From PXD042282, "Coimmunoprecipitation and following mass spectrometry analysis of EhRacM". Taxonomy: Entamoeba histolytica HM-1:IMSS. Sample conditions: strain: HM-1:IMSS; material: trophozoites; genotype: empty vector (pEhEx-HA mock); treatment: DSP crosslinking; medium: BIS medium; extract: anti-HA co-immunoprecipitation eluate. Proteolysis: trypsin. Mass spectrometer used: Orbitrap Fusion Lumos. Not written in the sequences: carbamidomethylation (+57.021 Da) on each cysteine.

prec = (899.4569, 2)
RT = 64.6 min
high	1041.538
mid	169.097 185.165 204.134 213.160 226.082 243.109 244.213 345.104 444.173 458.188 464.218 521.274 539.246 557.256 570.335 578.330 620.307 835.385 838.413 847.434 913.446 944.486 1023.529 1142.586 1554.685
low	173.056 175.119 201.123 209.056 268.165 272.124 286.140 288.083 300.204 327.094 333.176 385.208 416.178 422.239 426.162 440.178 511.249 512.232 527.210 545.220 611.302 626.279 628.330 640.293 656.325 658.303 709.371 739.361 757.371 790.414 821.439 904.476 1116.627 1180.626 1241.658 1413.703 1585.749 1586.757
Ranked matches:
  VLGDGDVTPPGGLGVMEGK 99%
Molecular formula: C77H128N20O27S | Monoisotopic mass: 1796.8978 Da | Error: +0.8 ppm | Explained intensity: 65% | Bonds covered: 12 of 18 | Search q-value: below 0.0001
Annotation:
1041.538 → y11
1142.586 → y12
944.486 → y10
185.165 → a2
213.160 → b2
847.434 → y9
345.104 → internal GDGD
557.256 → b6
521.274 → y11(2+)
464.218 → y4
620.307 → y6
204.134 → y2
1023.529 → y11-H2O
539.246 → b6-H2O
385.208 → b4
739.361 → b8-H2O
628.330 → a7
790.414 → y8
757.371 → b8
272.124 → internal GDV
1241.658 → y13
1586.757 → y17 M+1
201.123 → internal VT
656.325 → b7
1585.749 → y17
1413.703 → y15
286.140 → internal LGD
288.083 → internal DGD
333.176 → y3
422.239 → internal PPGGL
173.056 → internal GD